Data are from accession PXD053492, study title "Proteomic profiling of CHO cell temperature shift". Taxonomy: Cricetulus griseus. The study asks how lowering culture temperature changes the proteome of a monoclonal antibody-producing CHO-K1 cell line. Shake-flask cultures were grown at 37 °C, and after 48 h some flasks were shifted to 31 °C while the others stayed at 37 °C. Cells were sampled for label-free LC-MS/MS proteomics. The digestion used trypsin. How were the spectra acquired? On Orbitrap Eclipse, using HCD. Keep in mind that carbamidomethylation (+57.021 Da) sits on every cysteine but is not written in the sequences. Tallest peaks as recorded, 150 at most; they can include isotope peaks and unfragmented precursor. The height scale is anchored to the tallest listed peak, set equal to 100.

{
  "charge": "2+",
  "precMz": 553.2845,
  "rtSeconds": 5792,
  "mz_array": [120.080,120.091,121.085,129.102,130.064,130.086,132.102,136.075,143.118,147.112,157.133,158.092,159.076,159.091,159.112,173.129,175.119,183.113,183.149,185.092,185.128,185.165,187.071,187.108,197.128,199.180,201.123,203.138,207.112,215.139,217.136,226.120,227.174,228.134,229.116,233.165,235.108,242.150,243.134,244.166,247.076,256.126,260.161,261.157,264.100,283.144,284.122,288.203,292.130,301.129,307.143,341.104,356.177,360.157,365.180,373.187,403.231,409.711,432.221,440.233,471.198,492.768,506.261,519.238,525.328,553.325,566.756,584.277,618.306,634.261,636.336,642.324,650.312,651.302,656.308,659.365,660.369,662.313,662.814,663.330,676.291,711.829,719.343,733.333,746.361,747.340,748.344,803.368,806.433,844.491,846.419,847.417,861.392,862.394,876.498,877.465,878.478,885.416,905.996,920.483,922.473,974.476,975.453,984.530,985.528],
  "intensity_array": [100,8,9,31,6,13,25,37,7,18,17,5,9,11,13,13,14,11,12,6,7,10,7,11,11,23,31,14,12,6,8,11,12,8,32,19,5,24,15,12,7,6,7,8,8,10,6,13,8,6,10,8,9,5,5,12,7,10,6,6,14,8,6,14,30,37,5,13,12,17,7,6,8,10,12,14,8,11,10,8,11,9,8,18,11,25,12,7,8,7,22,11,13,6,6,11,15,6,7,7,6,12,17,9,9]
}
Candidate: IDAFHYVQL
ID confidence: 98%
Modified residues: none | Error: -5.4 ppm | Matched intensity: 33% | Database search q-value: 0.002 | Protein's organism: Cricetulus griseus | Peptide ends: one end was not made by the enzyme
Peak assignments: 132.102 y1, 260.161 y2, 806.433 y6, 877.465 y7, 229.116 b2, 584.277 b5, 747.340 b6, 846.419 b7, 974.476 b8, 242.150 y2-H2O, 243.134 y2-NH3, 642.324 y5-NH3, 975.453 y8-NH3, 201.123 a2, 471.198 internal DAFH, 519.238 internal AFHY, 120.080 imm F, 136.075 imm Y, 121.085 imm F iso1, 748.344 b6 iso1, 847.417 b7 iso1